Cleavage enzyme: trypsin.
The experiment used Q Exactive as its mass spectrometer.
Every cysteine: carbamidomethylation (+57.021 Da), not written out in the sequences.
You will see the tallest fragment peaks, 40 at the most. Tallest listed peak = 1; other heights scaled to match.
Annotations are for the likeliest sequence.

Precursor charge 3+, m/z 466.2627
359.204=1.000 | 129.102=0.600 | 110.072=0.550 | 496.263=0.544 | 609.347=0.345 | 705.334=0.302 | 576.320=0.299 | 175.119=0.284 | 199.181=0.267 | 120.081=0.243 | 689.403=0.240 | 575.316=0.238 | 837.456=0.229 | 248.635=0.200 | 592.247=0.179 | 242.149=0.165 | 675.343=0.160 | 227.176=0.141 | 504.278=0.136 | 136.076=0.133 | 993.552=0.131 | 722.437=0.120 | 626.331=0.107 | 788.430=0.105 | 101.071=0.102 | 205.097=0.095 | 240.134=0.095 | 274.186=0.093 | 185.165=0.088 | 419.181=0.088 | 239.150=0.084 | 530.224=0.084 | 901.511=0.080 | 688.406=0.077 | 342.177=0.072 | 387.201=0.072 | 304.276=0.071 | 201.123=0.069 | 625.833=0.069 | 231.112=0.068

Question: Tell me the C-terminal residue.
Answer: Arginine, R.

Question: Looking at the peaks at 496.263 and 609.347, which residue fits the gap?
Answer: The residue mass of leucine or isoleucine (L/I) is 113.084, which matches the gap of 113.084.

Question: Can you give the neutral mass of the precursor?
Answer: It is 1395.766 Da, since (m/z − 1.00728) × 3 gives that value.

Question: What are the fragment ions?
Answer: 175.119 [y1 +R], 359.204 [y3 +PS], 496.263 [y4 +H], 248.635 [y4++], 609.347 [y5 +L], 722.437 [y6 +I], 837.456 [y7 +D], 993.552 [y9 +GV], 675.343 [b6], 788.430 [b7 +I], 901.511 [b8 +L], 342.177 [y3-NH3], 625.833 [y11-H2O++], 626.331 [y11-NH3++], 239.150 [b2-H2O], 240.134 [b2-NH3], 120.081 [b2-H2O++], 387.201 [b3-NH3], 199.181 [internal IL-CO], 205.097 [internal FG], 227.176 [internal IL], 101.071 [imm Q], 110.072 [imm H]

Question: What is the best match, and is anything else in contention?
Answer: KQFGVDILHPSR
Probability correct: 0.99
Alternatives: none found

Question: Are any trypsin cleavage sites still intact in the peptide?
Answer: 1 found, after K1.